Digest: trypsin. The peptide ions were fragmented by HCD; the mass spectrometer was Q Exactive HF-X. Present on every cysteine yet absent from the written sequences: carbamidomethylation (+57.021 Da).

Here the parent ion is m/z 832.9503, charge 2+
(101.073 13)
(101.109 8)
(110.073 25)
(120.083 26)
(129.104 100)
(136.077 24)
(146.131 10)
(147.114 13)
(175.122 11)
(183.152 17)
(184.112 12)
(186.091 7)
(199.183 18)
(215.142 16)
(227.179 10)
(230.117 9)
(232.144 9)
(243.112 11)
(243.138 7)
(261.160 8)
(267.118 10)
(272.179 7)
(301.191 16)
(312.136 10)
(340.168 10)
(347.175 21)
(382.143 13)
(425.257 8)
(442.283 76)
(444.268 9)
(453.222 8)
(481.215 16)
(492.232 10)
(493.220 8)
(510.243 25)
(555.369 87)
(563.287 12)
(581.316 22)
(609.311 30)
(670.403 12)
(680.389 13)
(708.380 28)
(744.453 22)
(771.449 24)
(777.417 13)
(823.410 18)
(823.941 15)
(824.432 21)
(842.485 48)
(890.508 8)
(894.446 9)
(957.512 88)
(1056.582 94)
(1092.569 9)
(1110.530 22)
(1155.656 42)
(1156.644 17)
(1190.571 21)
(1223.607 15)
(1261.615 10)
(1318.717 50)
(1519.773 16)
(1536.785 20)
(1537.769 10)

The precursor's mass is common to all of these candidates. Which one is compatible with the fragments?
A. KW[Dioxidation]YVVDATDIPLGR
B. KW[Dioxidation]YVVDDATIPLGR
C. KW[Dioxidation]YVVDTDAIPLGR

Candidate A. In terms of matched b and y ions, the counts are 19 for A, 17 for B and 17 for C.

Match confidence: probable
What each peak is: 101.109 [a1]; 136.077 [Y immonium]; 175.122 [y1]; 232.144 [y2]; 347.175 [b2]; 382.143 [int W[Dioxidation]Y]; 425.257 [y4-17]; 442.283 [y4]; 481.215 [int W[Dioxidation]YV]; 492.232 [b3-18]; 493.220 [b3-17]; 510.243 [b3]; 555.369 [y5]; 581.316 [a4]; 609.311 [b4]; 670.403 [y6]; 680.389 [a5]; 708.380 [b5]; 771.449 [y7]; 823.410 [b6]; 823.941 [p-18^2]; 824.432 [p-17^2]; 842.485 [y8]; 894.446 [b7]; 957.512 [y9]; 1056.582 [y10]; 1110.530 [b9]; 1155.656 [y11]; 1223.607 [b10]; 1318.717 [y12]; 1519.773 [y13-17]; 1536.785 [y13]